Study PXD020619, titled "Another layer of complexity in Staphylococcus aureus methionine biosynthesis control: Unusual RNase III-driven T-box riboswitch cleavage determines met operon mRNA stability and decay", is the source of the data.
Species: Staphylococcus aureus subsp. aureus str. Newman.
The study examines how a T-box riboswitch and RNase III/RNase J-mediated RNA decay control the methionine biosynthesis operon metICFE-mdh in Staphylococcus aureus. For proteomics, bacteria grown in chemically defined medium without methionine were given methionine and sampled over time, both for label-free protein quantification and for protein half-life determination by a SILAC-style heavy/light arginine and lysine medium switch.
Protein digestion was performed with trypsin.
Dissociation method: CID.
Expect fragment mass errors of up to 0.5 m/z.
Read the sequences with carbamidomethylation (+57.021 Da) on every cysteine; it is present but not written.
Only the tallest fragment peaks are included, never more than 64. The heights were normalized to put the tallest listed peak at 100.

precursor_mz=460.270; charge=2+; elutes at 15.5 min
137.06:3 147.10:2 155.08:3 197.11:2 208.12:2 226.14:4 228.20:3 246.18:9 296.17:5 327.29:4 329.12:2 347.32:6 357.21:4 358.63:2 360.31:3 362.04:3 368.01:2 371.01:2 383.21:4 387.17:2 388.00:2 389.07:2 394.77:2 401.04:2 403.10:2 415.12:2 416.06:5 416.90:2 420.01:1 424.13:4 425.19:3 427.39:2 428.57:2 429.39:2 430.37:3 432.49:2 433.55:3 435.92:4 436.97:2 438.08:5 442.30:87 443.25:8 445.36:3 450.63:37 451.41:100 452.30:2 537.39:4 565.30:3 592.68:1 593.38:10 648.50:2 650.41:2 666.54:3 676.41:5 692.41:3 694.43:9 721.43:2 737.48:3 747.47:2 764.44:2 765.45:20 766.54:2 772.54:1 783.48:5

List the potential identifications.
1) SR[+10.0083]EPITAK[+8.0142]	99%

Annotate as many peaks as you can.
precursor-H2O 2+ 451.41
b7 765.45
b5 593.38
b6 694.43
b6-H2O 676.41
y3 327.29
y5 537.39
b3 383.21
y1 155.08
a7 737.48
b7-H2O 747.47
y6-H2O 648.50
b7 M+1 766.54

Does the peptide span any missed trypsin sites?
Count: 0.

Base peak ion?
The peak at m/z 451.41 is precursor-H2O 2+: the whole peptide after loss of water.